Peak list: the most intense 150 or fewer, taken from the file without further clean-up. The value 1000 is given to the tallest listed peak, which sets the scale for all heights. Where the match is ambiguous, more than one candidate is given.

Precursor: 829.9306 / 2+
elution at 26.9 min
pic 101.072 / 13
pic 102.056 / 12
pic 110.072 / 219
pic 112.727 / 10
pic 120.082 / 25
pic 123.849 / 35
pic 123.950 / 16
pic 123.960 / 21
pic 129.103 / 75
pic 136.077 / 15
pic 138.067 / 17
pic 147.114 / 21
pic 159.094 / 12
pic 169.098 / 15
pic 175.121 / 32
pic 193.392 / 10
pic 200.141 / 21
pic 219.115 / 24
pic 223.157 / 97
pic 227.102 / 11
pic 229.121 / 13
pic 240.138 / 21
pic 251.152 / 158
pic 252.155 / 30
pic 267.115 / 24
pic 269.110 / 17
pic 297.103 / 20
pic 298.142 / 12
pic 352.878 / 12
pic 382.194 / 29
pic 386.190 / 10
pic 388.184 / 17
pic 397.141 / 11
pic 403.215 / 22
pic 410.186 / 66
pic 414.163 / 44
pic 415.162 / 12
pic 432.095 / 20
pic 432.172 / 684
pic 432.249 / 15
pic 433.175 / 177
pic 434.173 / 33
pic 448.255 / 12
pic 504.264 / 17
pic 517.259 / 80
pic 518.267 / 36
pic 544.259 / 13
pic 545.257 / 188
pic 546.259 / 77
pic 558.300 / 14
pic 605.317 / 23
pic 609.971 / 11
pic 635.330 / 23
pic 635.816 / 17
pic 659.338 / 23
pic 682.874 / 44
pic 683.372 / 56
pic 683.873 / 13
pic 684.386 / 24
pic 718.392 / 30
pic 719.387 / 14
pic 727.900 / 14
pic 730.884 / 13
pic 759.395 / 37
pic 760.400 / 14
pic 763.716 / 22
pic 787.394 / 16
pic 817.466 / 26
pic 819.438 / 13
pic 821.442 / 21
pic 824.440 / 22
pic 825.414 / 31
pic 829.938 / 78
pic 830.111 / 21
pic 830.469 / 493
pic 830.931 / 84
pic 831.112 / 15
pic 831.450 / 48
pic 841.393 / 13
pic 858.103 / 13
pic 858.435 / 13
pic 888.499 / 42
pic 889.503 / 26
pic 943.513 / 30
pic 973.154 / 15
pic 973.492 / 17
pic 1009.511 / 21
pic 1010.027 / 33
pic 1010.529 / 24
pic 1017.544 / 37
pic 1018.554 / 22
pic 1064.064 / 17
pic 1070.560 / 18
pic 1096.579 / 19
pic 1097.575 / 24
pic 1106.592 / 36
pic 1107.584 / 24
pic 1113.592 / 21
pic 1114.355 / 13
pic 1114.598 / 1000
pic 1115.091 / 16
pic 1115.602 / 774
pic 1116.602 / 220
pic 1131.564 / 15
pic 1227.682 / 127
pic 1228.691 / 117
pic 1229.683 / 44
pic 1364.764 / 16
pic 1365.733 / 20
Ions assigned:
  102.056 imm(E)
  110.072 imm(H)
  136.077 imm(Y)
  175.121 y1
  223.157 internal HL-CO
  227.102 internal PE
  251.152 internal HL
  252.155 internal HL M+1
  267.115 a2
  269.110 internal MH
  298.142 internal PEA
  382.194 internal MHL
  386.190 y3-NH3
  403.215 y3
  414.163 b3-H2O
  415.162 b3-H2O M+1
  432.172 b3
  433.175 b3 M+1
  504.264 y4
  517.259 a4
  518.267 a4 M+1
  545.257 b4
  546.259 b4 M+1
  605.317 y5
  682.874 y12 2+
  683.372 y12 2+ M+1
  683.873 y12 2+ M+2
  718.392 y6
  817.466 y7
  888.499 y8
  889.503 y8 M+1
  1017.544 y9
  1018.554 y9 M+1
  1096.579 y10-H2O
  1097.575 y10-NH3
  1114.598 y10
  1115.602 y10 M+1
  1116.602 y10 M+2
  1227.682 y11
  1228.691 y11 M+1
  1229.683 y11 M+2
Candidate sequences: {"YMHLPEAVITTPMR": "confident"}
Modifications: none | Elemental formula: C74H119N19O20S2 | Theoretical neutral mass: 1657.8320 Da | Precursor mass error: +8.8 ppm | Matched intensity: 70% | Bond coverage: 11 of 13 | Organism: Acididesulfobacillus acetoxydans | Order not fixed by the main ion series: Y1-M2, P12-M13

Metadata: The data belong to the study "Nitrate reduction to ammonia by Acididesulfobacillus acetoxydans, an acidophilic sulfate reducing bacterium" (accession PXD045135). Sample: Acididesulfobacillus acetoxydans. Sample details: strain: DSM 29876; material: cells; medium: anoxic basal medium with glycerol and yeast extract; time: mid-exponential phase; treatment: nitrate as electron acceptor (20 mM nitrate). The digesting enzyme was trypsin. MS instrument: Orbitrap Exploris 480 | fragmentation: HCD.